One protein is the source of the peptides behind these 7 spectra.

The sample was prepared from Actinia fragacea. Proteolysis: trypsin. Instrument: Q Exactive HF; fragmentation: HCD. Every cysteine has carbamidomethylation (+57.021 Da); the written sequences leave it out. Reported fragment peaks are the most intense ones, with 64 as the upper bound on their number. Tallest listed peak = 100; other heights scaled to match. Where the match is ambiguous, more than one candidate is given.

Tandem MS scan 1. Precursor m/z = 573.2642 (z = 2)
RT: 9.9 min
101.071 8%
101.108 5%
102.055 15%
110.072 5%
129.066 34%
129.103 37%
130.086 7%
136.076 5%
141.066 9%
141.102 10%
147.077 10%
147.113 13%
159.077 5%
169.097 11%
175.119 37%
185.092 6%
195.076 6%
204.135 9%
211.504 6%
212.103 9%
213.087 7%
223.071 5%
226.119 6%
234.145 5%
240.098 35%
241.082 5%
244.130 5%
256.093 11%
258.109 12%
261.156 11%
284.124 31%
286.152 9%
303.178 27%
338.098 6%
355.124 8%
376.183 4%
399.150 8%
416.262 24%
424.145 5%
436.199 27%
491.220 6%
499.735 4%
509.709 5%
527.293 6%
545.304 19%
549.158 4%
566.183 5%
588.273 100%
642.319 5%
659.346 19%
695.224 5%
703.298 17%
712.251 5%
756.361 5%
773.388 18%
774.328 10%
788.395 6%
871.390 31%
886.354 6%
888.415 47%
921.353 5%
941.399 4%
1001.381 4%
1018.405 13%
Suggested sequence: EQDNNELQR - high, 99%
Labelled peaks: imm Q at 101.07, a1 at 102.06, y1 at 175.12, b2-18 at 240.10, b2-17 at 241.08, b2 at 258.11, y2-17 at 286.15, y2 at 303.18, b3-18 at 355.12, y3 at 416.26, y7-17^2+ at 436.20, y8-18^2+ at 499.74, y4-18 at 527.29, y4 at 545.30, y5-17 at 642.32, y5 at 659.35, b6-18 at 712.25, y6-17 at 756.36, y6 at 773.39, y7-17 at 871.39, y7 at 888.42

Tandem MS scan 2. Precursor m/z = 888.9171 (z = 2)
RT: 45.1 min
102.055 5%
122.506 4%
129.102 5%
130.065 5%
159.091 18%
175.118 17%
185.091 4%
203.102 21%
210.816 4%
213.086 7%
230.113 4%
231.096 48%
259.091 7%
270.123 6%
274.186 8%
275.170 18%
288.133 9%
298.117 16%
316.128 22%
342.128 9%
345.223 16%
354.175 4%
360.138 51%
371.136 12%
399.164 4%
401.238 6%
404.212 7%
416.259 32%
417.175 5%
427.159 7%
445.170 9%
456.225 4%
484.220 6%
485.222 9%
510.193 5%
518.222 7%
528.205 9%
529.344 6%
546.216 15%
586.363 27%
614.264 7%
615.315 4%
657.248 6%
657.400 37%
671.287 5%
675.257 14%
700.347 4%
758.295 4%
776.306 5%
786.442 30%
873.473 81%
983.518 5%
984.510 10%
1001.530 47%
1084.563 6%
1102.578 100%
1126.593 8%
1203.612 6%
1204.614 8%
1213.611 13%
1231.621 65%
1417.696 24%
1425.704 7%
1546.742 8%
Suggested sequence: TEEWETQSEAGIAAVR - high, 99%
Labelled peaks: imm E at 102.06, imm W at 159.09, y1 at 175.12, a2 at 203.10, b2-18 at 213.09, internal-TQ at 230.11, b2 at 231.10, internal-EE at 259.09, y2 at 274.19, internal-EW-28 at 288.13, internal-EW-18 at 298.12, internal-EW at 316.13, b3-18 at 342.13, y3 at 345.22, b3 at 360.14, internal-WET-18 at 399.16, y4 at 416.26, internal-WET at 417.18, internal-EEW-18 at 427.16, internal-EEW at 445.17, a4 at 518.22, b4-18 at 528.21, y5 at 529.34, b4 at 546.22, y6 at 586.36, b5-18 at 657.25, y7 at 657.40, b5 at 675.26, y13-18^2+ at 700.35, b6-18 at 758.30, b6 at 776.31, y8 at 786.44, y9 at 873.47, y10-18 at 983.52, y10-17 at 984.51, y10 at 1001.53, y11-18 at 1084.56, y11 at 1102.58, y12-18 at 1213.61, y12 at 1231.62, y13 at 1417.70, y14 at 1546.74

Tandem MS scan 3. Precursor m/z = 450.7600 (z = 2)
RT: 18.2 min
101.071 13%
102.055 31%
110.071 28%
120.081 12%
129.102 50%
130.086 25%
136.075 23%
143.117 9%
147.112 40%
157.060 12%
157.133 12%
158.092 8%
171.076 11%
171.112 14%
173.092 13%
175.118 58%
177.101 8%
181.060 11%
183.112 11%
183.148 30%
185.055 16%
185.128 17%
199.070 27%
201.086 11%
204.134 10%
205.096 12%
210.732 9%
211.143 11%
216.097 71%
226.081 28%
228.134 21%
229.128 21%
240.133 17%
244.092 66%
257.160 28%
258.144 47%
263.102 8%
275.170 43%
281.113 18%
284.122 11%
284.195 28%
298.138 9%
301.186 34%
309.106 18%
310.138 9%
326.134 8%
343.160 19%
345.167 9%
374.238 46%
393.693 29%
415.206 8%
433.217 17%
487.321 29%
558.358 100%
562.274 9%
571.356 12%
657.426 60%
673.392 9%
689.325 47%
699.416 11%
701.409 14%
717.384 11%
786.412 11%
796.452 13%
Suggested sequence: NEVALVQK - high, 99%
Labelled peaks: imm Q at 101.07, imm E at 102.06, y1-18 at 129.10, y1-17 at 130.09, y1 at 147.11, a2 at 216.10, b2-18 at 226.08, b2 at 244.09, y2-18 at 257.16, y2-17 at 258.14, y2 at 275.17, internal-VAL at 284.20, b3-17 at 326.13, b3 at 343.16, y3 at 374.24, y4 at 487.32, y5 at 558.36, y6 at 657.43

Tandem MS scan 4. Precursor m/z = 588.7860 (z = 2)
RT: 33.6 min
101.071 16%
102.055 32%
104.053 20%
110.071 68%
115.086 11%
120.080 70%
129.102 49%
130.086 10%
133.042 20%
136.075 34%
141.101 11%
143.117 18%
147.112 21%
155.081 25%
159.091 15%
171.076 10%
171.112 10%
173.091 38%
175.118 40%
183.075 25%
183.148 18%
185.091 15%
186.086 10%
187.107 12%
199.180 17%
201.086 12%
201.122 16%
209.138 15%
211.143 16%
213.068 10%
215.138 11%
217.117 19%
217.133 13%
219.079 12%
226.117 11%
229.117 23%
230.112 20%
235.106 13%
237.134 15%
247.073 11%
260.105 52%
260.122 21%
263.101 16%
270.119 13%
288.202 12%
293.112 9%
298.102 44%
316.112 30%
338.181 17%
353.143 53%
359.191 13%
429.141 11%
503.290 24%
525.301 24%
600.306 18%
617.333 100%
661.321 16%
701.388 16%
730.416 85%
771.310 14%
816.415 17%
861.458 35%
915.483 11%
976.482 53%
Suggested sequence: EADMLNNTLR - high, 99%
Labelled peaks: a1 at 102.06, imm M at 104.05, a2 at 173.09, y1 at 175.12, b2-18 at 183.08, b2 at 201.09, y2 at 288.20, b3-18 at 298.10, b3 at 316.11, b4-18 at 429.14, y4 at 503.29, y5-17 at 600.31, y5 at 617.33, y6 at 730.42, y7 at 861.46, y8 at 976.48

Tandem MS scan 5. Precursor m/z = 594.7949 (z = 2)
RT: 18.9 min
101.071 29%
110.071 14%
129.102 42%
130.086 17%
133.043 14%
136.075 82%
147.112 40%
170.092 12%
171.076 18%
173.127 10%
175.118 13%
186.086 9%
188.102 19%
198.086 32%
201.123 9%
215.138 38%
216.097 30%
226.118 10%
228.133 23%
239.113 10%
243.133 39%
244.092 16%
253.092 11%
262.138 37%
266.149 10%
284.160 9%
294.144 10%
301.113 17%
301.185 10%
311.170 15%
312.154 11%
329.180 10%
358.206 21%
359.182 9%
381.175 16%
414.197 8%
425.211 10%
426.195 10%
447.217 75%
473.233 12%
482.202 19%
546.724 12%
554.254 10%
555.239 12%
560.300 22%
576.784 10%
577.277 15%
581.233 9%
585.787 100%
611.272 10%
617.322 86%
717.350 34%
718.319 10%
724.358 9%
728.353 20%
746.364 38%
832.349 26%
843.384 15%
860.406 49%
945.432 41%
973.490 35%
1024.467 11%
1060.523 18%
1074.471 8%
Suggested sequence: QSLNEGLGQDK - high, 99%
Labelled peaks: a1 at 101.07, y1-18 at 129.10, y1-17 at 130.09, y1 at 147.11, internal-SL-28 at 173.13, internal-GQ at 186.09, a2 at 188.10, b2-18 at 198.09, internal-SL at 201.12, b2 at 216.10, internal-LN at 228.13, internal-NE at 244.09, y2 at 262.14, internal-NEG at 301.11, a3 at 301.19, b3-18 at 311.17, b3-17 at 312.15, b3 at 329.18, internal-LNEG at 414.20, b4-18 at 425.21, b4-17 at 426.20, y4 at 447.22, b5-18 at 554.25, b5-17 at 555.24, y5 at 560.30, precursor-18^2+ at 585.79, b6-18 at 611.27, y6 at 617.32, b7-18 at 724.36, y7-18 at 728.35, y7 at 746.36, y8-17 at 843.38, y8 at 860.41, y9 at 973.49, b10-18 at 1024.47, y10 at 1060.52

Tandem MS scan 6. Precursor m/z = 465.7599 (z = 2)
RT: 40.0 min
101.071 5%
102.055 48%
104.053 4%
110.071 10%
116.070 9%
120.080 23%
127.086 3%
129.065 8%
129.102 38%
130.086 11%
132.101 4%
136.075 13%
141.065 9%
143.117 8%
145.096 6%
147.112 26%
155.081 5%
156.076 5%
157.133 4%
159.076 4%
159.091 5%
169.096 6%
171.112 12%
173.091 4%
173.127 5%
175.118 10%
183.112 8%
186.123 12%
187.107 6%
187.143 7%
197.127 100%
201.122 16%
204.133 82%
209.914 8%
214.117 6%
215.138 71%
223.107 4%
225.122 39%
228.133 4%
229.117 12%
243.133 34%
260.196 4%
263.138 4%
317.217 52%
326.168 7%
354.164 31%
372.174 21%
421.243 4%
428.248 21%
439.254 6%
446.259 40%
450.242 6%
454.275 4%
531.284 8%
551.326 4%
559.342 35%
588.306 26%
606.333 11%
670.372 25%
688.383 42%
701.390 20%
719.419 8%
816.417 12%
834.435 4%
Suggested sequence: ELELEIGK - high, 99%
Labelled peaks: a1 at 102.06, y1-18 at 129.10, y1-17 at 130.09, internal-IG-28 at 143.12, y1 at 147.11, internal-IG at 171.11, y2-18 at 186.12, y2-17 at 187.11, y2 at 204.13, a2 at 215.14, b2-18 at 225.12, b2 at 243.13, y3 at 317.22, b3-18 at 354.16, b3 at 372.17, y4-18 at 428.25, y4 at 446.26, y5 at 559.34, y6-18 at 670.37, y6 at 688.38

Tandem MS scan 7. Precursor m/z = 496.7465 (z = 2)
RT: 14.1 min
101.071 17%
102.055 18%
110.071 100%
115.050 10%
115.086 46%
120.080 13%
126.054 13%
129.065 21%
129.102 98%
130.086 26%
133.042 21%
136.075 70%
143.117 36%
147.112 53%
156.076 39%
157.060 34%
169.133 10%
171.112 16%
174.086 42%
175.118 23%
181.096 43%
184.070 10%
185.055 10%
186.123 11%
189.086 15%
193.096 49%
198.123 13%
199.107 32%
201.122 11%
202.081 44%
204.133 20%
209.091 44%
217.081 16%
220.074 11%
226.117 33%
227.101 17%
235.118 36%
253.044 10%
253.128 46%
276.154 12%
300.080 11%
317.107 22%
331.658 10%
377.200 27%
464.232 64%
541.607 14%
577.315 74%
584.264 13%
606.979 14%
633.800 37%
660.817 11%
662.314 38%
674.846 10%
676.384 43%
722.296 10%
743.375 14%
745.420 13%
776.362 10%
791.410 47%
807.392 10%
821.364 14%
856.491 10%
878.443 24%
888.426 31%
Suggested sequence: NSDVLSTEK - high, 99%
Labelled peaks: imm E at 102.06, y1-18 at 129.10, y1-17 at 130.09, y1 at 147.11, a2 at 174.09, b2-18 at 184.07, b2-17 at 185.06, b2 at 202.08, y2 at 276.15, b3-17 at 300.08, b3 at 317.11, y3 at 377.20, y4 at 464.23, y5 at 577.32, y6 at 676.38, y7 at 791.41, y8 at 878.44

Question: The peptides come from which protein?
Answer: Rootletin-like isoform X1 (LOC116290534, A0A6P8HCS5, Actinia tenebrosa).